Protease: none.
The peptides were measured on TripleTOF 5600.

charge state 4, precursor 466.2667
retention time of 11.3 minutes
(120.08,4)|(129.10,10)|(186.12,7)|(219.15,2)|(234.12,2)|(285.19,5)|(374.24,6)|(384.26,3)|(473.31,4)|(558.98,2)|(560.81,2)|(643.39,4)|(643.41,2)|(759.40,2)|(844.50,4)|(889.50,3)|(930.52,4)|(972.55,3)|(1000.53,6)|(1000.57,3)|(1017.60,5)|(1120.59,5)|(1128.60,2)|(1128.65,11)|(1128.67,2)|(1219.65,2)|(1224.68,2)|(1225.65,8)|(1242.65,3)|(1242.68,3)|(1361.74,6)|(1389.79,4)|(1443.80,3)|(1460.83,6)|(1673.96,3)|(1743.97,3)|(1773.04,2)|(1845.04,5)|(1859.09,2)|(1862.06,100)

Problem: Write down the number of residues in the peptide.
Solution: 16 amino acid residues.

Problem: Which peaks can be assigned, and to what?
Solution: Imm-F 120.08 | int. VGK 285.19 | y4 374.24 | int. VGKV 384.26 | y5 473.31 | b6 759.40 | a8 972.55 | b8 1000.53 | b9 1128.65 | b10-H2O 1224.68 | b10-NH3 1225.65 | b10 1242.68 | b11 1389.79 | b14 1673.96 | b15 1773.04 | prec 1862.06

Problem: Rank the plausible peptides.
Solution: GQRRFNLQKNFVGKVA 0.99

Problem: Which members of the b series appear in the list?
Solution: b6, b8, b9, b10, b11, b14 and b15.

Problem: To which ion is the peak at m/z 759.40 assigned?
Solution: Peak m/z 759.40 -> b6: the first 6 residues (GQRRFN), charge 1+.